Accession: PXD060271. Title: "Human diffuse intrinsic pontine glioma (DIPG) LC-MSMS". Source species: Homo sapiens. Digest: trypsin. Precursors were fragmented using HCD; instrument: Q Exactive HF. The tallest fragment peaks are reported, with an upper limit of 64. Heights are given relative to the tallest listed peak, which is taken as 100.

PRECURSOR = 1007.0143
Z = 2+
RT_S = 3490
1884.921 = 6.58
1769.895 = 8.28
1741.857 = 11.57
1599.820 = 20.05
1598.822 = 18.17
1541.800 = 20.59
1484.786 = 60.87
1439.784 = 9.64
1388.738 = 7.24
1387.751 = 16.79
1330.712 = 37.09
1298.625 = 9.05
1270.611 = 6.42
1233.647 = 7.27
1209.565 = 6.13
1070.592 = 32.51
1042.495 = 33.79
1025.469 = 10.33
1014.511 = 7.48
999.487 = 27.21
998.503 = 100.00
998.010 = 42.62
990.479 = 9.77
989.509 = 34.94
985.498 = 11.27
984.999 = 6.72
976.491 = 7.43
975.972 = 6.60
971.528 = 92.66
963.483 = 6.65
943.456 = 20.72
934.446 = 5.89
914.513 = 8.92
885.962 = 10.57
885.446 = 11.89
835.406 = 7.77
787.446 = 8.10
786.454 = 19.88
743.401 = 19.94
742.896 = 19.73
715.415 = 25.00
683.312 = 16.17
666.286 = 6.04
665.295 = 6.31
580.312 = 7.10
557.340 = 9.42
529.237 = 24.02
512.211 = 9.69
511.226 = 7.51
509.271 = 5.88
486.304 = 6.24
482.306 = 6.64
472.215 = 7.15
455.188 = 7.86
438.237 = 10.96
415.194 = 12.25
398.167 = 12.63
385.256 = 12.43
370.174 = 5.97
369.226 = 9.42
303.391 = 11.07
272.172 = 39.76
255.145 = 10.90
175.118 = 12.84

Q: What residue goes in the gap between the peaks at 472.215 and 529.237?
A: It works out to 57.022, which fits glycine (G) (residue mass 57.021).

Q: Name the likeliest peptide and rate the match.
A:
1. KN(+0.98)GNGGPGPYVGQAGTATLPR 90%
2. KNGN(+0.98)GGPGPYVGQAGTATLPR 5%

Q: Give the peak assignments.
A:
175.12: y1
255.15: y2-NH3
272.17: y2
385.26: y3
398.17: b4-NH3
415.19: b4
455.19: b5-NH3
472.22: b5
486.30: y4
511.23: b6-H2O
512.21: b6-NH3
529.24: b6
557.34: y5
665.30: b8-H2O
666.29: b8-NH3
683.31: b8
715.42: y7
742.90: y15^2+
743.40: y15^2+ isotope
786.45: y8
885.45: y19^2+
914.51: y9
934.45: y20-NH3^2+
971.53: y10
998.01: p-H2O^2+
998.50: p-NH3^2+
1025.47: b11-NH3
1042.50: b11
1070.59: y11
1209.57: b13-H2O
1233.65: y12
1270.61: a14
1298.63: b14
1330.71: y13
1484.79: y15
1541.80: y16
1598.82: y17
1599.82: y17 isotope
1741.86: b19
1769.90: y19
1884.92: y20

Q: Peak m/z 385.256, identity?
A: The peak at m/z 385.256 is y3: the last 3 residues (LPR), charge 1+.

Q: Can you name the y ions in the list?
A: y1, y2, y3, y4, y5, y7, y8, y9, y10, y11, y12, y13, y15, y16, y17, y19 and y20.